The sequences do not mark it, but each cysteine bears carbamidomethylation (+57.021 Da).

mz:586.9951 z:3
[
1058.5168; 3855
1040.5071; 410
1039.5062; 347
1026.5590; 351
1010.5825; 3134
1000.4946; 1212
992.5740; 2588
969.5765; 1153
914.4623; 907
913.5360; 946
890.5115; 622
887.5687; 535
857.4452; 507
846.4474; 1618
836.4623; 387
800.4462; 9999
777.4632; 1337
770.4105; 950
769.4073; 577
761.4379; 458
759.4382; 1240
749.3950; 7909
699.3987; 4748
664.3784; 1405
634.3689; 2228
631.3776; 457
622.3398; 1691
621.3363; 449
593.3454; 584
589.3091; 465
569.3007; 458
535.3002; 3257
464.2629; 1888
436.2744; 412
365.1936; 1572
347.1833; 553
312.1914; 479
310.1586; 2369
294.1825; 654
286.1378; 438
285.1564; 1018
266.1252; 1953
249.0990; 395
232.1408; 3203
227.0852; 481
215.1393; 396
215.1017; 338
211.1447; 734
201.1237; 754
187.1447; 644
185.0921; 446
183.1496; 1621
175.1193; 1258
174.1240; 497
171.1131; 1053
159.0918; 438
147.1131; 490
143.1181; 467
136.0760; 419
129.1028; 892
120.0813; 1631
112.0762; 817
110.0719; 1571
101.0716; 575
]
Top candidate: HQVVAVDPLTLK[+226.0776]GR [good, 90%]
PTMs: biotinylation on K12; Formula: C78H131N23O21S; Mass error: +1.4 ppm; Intensity explained: 64%; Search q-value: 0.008; Taxon: Trypanosoma brucei; Neutral mass: 1757.963 Da
Interpreted peaks: y5+ at 800.45; b7+ at 749.40; y4+ at 699.40; b5+ at 535.30; y2+ at 232.14; y7+ at 1010.58; y7-H2O+ at 992.57; b6+ at 634.37; b2+ at 266.13; b4+ at 464.26; internal PL-CO at 183.15; b8+ at 846.45; b3+ at 365.19; immonium H at 110.07; y1+ at 175.12; internal VA at 171.11; y6+ at 913.54; internal PL at 211.14; internal PLT-H2O at 294.18; internal LT-CO at 187.14; immonium Q at 101.07; b3-H2O+ at 347.18; internal PLT at 312.19; internal VA-CO at 143.12; internal AVD at 286.14; internal LT at 215.14; b2-NH3+ at 249.10; internal VD at 215.10

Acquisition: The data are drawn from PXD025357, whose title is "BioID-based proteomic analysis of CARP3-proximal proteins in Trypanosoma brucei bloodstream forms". This one is from Trypanosoma brucei. Conditions of this sample: material: cells; time: bloodstream form. Digested with trypsin. These spectra were measured on Q Exactive. Multiply charged fragments may be listed at their singly charged m/z, since the data were charge-deconvoluted.